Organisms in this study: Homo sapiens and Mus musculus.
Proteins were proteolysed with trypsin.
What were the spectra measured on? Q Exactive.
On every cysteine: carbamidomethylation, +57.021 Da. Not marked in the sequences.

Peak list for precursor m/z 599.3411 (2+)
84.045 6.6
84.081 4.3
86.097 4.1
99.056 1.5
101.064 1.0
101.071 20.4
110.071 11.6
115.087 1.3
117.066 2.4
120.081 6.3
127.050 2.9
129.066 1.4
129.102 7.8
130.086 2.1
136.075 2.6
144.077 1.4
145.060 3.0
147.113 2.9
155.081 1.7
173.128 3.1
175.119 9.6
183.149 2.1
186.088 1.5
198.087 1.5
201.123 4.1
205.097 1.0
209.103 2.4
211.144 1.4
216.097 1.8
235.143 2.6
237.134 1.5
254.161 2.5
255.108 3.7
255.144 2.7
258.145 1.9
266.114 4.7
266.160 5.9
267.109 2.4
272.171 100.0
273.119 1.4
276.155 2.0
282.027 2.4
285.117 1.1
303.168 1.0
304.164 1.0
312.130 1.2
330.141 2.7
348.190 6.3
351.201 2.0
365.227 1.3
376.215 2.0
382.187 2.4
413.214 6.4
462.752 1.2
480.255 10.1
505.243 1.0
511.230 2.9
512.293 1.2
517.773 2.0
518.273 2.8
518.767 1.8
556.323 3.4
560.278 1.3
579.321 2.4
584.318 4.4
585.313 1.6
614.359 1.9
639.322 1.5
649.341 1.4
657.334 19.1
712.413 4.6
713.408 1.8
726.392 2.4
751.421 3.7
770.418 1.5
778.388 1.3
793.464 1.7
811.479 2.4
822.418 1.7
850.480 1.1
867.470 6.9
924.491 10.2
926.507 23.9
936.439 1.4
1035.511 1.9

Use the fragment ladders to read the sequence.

Neutral precursor mass: 1196.668 Da, from m/z 599.3411 at charge 2+.

Beginning at water plus a proton (19.018), read the y ions from the C-terminus:
y1 175.119: +156.101 = R
y2 272.171: +97.052 = P
y 614.359: +342.188 = a gap consistent with R + W
y 751.421: +137.062 = H
y 850.480: +99.059 = V
What remains between the final y ion and the whole peptide (MH+)? 347.19 = a stretch that the mass alone does not identify

b ladder from the N-terminus, baseline proton = 1.007:
b2 201.123: +200.116 = a gap consistent with L/I + S, or T + V
b3 348.190: +147.067 = F
b5 584.318: +236.128 = a gap consistent with H + V
b6 712.413: +128.095 = K
b7 811.479: +99.066 = V
b8 926.507: +115.028 = D
From the last b ion to the whole peptide (MH+ - H2O): 253.16 = a gap consistent with P + R

These singly charged ions give only part of the sequence: [gap 200.116]FVHKVDPR.

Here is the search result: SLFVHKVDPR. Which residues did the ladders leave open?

SL accounts for the 200.116 gap (calc. 200.116).
The peptide's calculated mass is 1196.667 Da.

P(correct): 99%
Annotation:
84.081 Imm-K-NH3
86.097 Imm-L/I
110.071 Imm-H
120.081 Imm-F
173.128 a2+
175.119 y1+
201.123 b2+
237.134 internal VH
254.161 y2-H2O+
255.144 y2-NH3+
266.160 internal HK
272.171 y2+
348.190 b3+
365.227 internal VHK
376.215 y6++
480.255 internal HKVD
512.293 internal FVHK
556.323 a5+
584.318 b5+
614.359 y5+
712.413 b6+
751.421 y6+
793.464 b7-H2O+
811.479 b7+
850.480 y7+
926.507 b8+
Probably co-isolated: GSQGPLPFHEK [z=2] - b2+ 145.060, y1+ 147.113, b3+ 273.119, y2+ 276.155, b4+ 330.141, y3+ 413.214, y4+ 560.278, y5+ 657.334, y6+ 770.418, y7+ 867.470, y8+ 924.491